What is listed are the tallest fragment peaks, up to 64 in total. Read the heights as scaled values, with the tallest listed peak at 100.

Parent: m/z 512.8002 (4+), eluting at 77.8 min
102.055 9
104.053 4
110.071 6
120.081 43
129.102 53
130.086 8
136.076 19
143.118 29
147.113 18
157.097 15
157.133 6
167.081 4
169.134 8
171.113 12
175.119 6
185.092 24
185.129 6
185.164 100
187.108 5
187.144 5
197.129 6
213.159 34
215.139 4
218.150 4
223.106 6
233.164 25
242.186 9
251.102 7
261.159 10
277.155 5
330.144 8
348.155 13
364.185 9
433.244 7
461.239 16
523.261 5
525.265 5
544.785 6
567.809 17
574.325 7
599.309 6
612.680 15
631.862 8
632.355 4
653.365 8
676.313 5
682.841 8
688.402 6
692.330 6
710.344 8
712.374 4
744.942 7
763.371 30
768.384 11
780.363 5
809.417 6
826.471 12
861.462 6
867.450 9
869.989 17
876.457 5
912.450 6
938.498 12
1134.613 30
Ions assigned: y1 +K 147.113 | y4 +TNY 525.265 | y5 +K 653.365 | y6 +D 768.384 | y7 +V 867.450 | y8 +A 938.498 | y10 +PV 1134.613 | y10(2+) 567.809 | y11(2+) +K 631.862 | y12(2+) +L 688.402 | y13(2+) +L 744.942 | y14(2+) +Y 826.471 | y15(2+) +S 869.989 | y16(3+) +P 612.680 | b2 +IV 213.159 | y1-18 129.102 | y1-17 130.086 | y8-17(2+) 461.239 | a2 185.164 | int(VA-28) 143.118 | int(PS-28) 157.097 | int(PS-18) 167.081 | int(VP-28) 169.134 | int(VA) 171.113 | int(PS) 185.092 | int(VP) 197.129 | int(SY-28) 223.106 | int(LK) 242.186 | int(SY) 251.102 | int(YL) 277.155 | int(PSY-18) 330.144 | int(PSY) 348.155 | int(SYL) 364.185 | int(PSYLL) 574.325 | immonium Y 136.076
Best candidate: IVPSYLLKPVAVDKTNYK
Est. probability: 99%
PTMs: none
Molecular formula: C97H158N22O26
Calculated mass: 2047.1718 Da
Share of listed intensity explained: 69%
Bonds covered: 13 of 17
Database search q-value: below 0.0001
Neutral mass: 2047.172 Da
Order not shown by the fragments: I1-V2, P9-V10, T15-Y17

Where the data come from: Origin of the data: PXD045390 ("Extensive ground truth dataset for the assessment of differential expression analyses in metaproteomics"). The digesting enzyme was trypsin. Tandem mass spectra were obtained on Orbitrap Exploris 480 by means of HCD fragmentation.